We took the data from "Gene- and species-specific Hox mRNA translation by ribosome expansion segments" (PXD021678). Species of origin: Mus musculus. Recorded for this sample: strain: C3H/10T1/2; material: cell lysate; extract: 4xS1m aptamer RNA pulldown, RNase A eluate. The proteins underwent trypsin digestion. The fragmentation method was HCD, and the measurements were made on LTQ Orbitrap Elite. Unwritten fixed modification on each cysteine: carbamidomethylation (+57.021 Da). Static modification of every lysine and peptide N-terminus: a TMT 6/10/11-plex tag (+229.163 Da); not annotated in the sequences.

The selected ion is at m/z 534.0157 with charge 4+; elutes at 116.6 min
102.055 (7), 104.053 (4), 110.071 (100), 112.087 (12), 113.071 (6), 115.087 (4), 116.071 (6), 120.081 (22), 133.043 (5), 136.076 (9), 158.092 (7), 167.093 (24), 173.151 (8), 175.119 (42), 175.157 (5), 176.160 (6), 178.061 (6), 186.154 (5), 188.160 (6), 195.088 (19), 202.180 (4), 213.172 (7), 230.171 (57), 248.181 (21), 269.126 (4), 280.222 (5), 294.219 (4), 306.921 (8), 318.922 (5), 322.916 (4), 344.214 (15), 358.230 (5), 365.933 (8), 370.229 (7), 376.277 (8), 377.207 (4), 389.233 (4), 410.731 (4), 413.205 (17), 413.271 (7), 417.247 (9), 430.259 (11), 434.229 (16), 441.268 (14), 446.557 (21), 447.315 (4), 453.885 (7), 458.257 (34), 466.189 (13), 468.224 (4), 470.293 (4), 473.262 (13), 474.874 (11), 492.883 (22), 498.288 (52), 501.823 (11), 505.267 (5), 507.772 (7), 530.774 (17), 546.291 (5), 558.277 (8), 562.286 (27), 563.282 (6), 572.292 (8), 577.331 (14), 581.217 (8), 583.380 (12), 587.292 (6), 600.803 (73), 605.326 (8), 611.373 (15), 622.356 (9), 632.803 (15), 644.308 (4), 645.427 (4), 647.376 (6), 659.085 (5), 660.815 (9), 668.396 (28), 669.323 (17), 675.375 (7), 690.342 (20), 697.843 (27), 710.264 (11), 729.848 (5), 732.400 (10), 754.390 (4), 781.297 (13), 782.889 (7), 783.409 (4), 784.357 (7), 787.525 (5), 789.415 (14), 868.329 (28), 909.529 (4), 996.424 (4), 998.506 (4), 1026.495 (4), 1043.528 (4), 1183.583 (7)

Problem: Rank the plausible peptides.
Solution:
1. M(+15.99)GAGLGHGM(+15.99)DRVGSEIER, very high

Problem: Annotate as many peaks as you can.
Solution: 102.055 = imm E, 104.053 = imm M, 110.071 = imm H, 112.087 = imm R-17, 158.092 = y1-17, 175.119 = y1, 230.171 = cleaved tag, 370.229 = b2-64, 377.207 = b1, 417.247 = y3, 434.229 = b2, 441.268 = b3-64, 473.262 = y8^2, 498.288 = b4-64, 505.267 = b3, 530.774 = y9^2, 546.291 = y4, 562.286 = b4, 600.803 = y11-64^2, 611.373 = b5-64, 632.803 = y11^2, 647.376 = a5, 668.396 = b6-64, 675.375 = b5, 690.342 = y6, 697.843 = y13-64^2, 729.848 = y13^2, 732.400 = b6, 789.415 = y7, 1043.528 = y9-17

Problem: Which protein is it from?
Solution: Heterogeneous nuclear ribonucleoprotein M (Hnrnpm, Q9D0E1), residues 418 to 435.

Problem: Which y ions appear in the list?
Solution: y1, y3, y4, y6, y7, y8, y9, y11 and y13.

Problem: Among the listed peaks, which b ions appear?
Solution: b1, b2, b3, b4, b5 and b6.

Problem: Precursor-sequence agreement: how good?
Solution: Expected m/z 534.0149; deviation +1.5 ppm.